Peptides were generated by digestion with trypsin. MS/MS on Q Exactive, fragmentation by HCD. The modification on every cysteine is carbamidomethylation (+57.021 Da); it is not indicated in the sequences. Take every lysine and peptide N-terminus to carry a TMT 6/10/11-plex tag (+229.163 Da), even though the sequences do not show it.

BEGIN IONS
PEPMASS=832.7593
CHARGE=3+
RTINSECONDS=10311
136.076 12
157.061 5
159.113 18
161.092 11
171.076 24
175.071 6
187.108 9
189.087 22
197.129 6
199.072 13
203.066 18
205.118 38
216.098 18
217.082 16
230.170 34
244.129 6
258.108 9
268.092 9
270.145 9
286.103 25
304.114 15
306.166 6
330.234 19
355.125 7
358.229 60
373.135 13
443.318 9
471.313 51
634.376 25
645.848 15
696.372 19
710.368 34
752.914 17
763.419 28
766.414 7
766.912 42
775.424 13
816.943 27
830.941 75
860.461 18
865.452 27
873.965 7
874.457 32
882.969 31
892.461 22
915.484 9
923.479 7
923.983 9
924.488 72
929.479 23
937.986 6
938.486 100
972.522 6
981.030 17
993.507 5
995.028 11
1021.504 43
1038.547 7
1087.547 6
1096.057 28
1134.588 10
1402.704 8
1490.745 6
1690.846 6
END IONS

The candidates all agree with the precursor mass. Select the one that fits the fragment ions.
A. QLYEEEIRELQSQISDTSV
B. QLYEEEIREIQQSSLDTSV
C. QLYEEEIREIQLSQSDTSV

Pick A, QLYEEEIRELQSQISDTSV. In terms of matched b and y ions, the counts are 18 for A, 16 for B and 16 for C.

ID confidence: 99%
Fragment annotation: {"136.08": "immonium Y", "161.09": "internal-TS-CO", "171.08": "internal-TS-H2O", "175.07": "internal-SD-CO", "187.11": "y2-H2O", "189.09": "internal-TS", "199.07": "internal-DT-H2O", "203.07": "internal-SD", "205.12": "y2", "216.10": "internal-QS", "217.08": "internal-DT", "230.17": "intact tag", "286.10": "internal-SDT-H2O", "304.11": "internal-SDT", "306.17": "y3", "330.23": "a1", "358.23": "b1", "443.32": "a2", "471.31": "b2", "634.38": "b3", "645.85": "b8²⁺", "710.37": "b9²⁺", "763.42": "b4", "766.91": "b10²⁺", "830.94": "b11²⁺", "865.45": "b12-H2O²⁺", "874.46": "b12²⁺", "892.46": "b5", "929.48": "b13-H2O²⁺", "938.49": "b13²⁺", "993.51": "a6", "995.03": "b14²⁺", "1021.50": "b6", "1038.55": "b15²⁺", "1087.55": "b16-NH3²⁺", "1096.06": "b16²⁺", "1134.59": "b7", "1402.70": "b9-NH3"}